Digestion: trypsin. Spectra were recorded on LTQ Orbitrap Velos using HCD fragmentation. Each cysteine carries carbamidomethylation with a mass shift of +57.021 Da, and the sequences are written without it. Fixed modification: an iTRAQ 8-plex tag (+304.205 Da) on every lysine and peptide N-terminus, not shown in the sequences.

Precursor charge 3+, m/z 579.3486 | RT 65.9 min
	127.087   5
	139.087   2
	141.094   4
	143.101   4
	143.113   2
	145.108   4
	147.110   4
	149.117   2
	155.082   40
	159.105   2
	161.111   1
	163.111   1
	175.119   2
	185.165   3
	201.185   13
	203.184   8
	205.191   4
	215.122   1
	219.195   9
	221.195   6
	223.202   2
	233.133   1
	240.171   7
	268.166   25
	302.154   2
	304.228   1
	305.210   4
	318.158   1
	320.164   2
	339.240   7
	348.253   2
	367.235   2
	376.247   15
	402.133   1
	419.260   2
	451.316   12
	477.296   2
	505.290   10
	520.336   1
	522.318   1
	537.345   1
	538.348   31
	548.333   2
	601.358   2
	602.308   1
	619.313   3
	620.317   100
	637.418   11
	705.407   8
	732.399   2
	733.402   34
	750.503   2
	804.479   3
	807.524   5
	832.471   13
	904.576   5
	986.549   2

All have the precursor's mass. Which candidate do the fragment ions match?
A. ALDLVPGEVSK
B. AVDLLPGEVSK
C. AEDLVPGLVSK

Option C: AEDLVPGLVSK. Compare the matched b and y ions: 4 for A, 4 for B and 12 for C.

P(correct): 99%
Ions assigned: int. PG-CO (127.09) | int. PG (155.08) | int. PGL (268.17) | whole tag (305.21) | a1 (348.25) | y4-NH3(2+) (367.24) | b1 (376.25) | y1 (451.32) | a2 (477.30) | b2 (505.29) | y2-H2O (520.34) | y2 (538.35) | b3-H2O (602.31) | b3 (620.32) | y3 (637.42) | a4 (705.41) | b4 (733.40) | y4 (750.50) | a5 (804.48) | y5 (807.52) | b5 (832.47) | y6 (904.58) | b7 (986.55)